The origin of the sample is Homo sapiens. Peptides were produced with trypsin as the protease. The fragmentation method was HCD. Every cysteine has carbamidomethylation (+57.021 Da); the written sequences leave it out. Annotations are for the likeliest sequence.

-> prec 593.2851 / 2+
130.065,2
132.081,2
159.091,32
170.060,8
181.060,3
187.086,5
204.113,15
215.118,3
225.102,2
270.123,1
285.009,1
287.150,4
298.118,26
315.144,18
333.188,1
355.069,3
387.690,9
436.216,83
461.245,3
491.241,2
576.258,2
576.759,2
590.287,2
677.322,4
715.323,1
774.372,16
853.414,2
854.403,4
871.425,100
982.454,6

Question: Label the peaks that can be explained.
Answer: [(333.188, "y3+"), (461.245, "y4+"), (590.287, "y5+"), (677.322, "y6+"), (774.372, "y7+"), (387.690, "y7++"), (871.425, "y8+"), (436.216, "y8++"), (315.144, "b2+"), (853.414, "y8-H2O+"), (854.403, "y8-NH3+"), (982.454, "y9-NH3+"), (298.118, "b2-NH3+"), (491.241, "b4-H2O+"), (287.150, "a2+"), (159.091, "immonium W")]

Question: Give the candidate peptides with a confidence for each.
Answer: WQPPSEQGTR
Probability correct: 99%

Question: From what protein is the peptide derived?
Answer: Lipid transferase CIDEC (CIDEC, Q96AQ7), residues 116 to 125.

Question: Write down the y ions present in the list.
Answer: y3, y4, y5, y6, y7 and y8.

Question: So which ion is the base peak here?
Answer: m/z 871.425, ion y8+, the last 8 residues (PPSEQGTR), charge 1+.

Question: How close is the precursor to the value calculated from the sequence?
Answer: By calculation the m/z is 593.2860, which means an error of -1.5 ppm.